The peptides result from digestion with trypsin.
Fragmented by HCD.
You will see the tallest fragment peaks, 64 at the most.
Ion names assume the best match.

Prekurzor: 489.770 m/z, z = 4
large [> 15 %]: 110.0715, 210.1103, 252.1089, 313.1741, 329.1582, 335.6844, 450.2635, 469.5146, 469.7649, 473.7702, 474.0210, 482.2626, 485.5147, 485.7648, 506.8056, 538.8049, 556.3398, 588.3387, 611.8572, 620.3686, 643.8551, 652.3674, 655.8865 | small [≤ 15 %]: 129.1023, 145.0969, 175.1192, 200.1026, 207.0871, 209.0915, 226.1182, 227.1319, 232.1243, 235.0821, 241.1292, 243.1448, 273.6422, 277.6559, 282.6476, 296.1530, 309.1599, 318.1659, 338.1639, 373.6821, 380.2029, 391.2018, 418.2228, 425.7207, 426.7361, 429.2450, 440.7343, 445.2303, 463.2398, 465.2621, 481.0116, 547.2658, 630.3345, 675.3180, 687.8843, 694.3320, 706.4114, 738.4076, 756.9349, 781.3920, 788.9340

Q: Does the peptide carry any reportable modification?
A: Yes. To report: oxidation on M14.

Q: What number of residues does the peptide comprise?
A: Residue count: 16.

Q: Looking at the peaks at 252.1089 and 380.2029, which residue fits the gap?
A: The residue matching the gap of 128.0940 is lysine (K), residue mass 128.0950.

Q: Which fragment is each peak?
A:
175.1192,y1
547.2658,y4
694.3320,y5
425.7207,y6^2
482.2626,y7^2
538.8049,y8^2
588.3387,y9^2
652.3674,y10^2
687.8843,y11^2
738.4076,y12^2
788.9340,y13^2
252.1089,b2
380.2029,b3
241.1292,b4^2
781.3920,b7
391.2018,b7^2
440.7343,b8^2
630.3345,y5-CH4SO
450.2635,y7-CH4SO^2
506.8056,y8-CH4SO^2
556.3398,y9-CH4SO^2
620.3686,y10-CH4SO^2
643.8551,y10-NH3^2
655.8865,y11-CH4SO^2
706.4114,y12-CH4SO^2
756.9349,y13-CH4SO^2
235.0821,b2-NH3
463.2398,b4-H2O
232.1243,b4-H2O^2
282.6476,b5-H2O^2
318.1659,b6-H2O^2
473.7702,prec-CH4SO^4
485.5147,prec-NH3^4
200.1026,internal-AQ
243.1448,internal-NK
110.0715,Imm-H
474.0210,prec-CH4SO^4 iso1
485.7648,prec-NH3^4 iso1

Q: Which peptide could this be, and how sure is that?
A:
1. HNKTTAQVLIRFPM[+15.9949]QR: confident